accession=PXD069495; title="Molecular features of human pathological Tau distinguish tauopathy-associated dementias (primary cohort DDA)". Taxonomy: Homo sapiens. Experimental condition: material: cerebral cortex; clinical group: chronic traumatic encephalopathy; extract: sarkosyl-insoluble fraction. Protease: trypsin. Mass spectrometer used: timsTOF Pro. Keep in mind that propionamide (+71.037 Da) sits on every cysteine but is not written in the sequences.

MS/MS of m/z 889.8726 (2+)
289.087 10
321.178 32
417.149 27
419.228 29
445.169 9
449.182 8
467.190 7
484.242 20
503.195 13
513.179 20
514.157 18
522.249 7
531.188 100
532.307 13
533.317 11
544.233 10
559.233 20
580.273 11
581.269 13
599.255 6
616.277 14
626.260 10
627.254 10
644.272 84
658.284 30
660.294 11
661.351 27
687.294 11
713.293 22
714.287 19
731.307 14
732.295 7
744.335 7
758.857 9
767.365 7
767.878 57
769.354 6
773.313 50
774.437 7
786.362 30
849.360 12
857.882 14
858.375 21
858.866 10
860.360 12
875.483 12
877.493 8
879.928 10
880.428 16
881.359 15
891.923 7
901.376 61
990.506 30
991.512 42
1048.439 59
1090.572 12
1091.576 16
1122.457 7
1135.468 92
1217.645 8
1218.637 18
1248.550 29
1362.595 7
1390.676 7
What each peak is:
  321.178 y3 +SSK
  484.242 y4 +Y
  658.284 y5 +C
  773.313 y6 +D
  901.376 y7 +Q
  1048.439 y8 +F
  1135.468 y9 +S
  1248.550 y10 +L
  1362.595 y11 +N
  289.087 b2 +[Formyl]-EM
  417.149 b3 +Q
  531.188 b4 +N
  644.272 b5 +L
  731.307 b6 +S
  559.233 y9-18^2
  616.277 y10-17^2
  513.179 b4-18
  514.157 b4-17
  626.260 b5-18
  627.254 b5-17
  713.293 b6-18
  714.287 b6-17
  860.360 b7-18
  503.195 a4
  881.359 prec-17^2
Top candidate: [Formyl]-EMQNLSFQDCYSSK (85%)
Mods: formylation on the N-terminus
Monoisotopic mass: 1777.7287 Da
Error: +1.1 ppm
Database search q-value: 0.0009
Source protein: Enoyl-CoA hydratase, mitochondrial (ECHS1, P30084)
Species: Homo sapiens
Order not shown by the fragments: E1-M2, S12-K14